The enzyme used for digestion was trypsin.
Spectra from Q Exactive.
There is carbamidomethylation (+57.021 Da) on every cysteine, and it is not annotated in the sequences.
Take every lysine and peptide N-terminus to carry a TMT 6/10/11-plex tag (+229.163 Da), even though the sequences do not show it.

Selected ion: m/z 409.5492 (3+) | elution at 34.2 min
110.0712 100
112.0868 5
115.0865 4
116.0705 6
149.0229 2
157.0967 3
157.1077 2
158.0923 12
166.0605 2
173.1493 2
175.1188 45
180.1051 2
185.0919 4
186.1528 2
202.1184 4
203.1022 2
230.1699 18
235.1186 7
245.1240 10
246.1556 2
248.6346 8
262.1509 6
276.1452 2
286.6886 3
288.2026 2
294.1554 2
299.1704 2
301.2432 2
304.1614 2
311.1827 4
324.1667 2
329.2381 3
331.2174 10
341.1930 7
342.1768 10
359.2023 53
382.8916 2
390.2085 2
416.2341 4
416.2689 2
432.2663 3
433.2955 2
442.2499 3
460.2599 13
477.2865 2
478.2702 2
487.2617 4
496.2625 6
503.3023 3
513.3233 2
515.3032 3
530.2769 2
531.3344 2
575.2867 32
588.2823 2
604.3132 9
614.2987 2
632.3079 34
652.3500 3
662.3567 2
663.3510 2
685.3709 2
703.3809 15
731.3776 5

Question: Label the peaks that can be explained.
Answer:
175.1188: y(1) +R
262.1509: y(2) +S
359.2023: y(3) +P
180.1051: y(3) 2+
496.2625: y(4) +H
248.6346: y(4) 2+
652.3500: y(6) +GV
460.2599: b(2) +ET
575.2867: b(3) +N[+0.9840]
632.3079: b(4) +G
731.3776: b(5) +V
157.1077: y(1)-H2O
158.0923: y(1)-NH3
245.1240: y(2)-NH3
341.1930: y(3)-H2O
342.1768: y(3)-NH3
442.2499: b(2)-H2O
614.2987: b(4)-H2O
331.2174: a(1)
432.2663: a(2)
604.3132: a(4)
703.3809: a(5)
157.0967: int(GV)
185.0919: int(PS)
235.1186: int(HP)
294.1554: int(GVH)
110.0712: H immonium
112.0868: R-NH3 immonium
230.1699: tag ion

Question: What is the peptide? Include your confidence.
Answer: ETN[+0.9840]GVHPSR
How sure: 98%

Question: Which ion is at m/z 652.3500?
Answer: m/z 652.3500 is y(6): the last 6 residues (GVHPSR), charge 1+.

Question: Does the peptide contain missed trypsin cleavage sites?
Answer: No site was missed.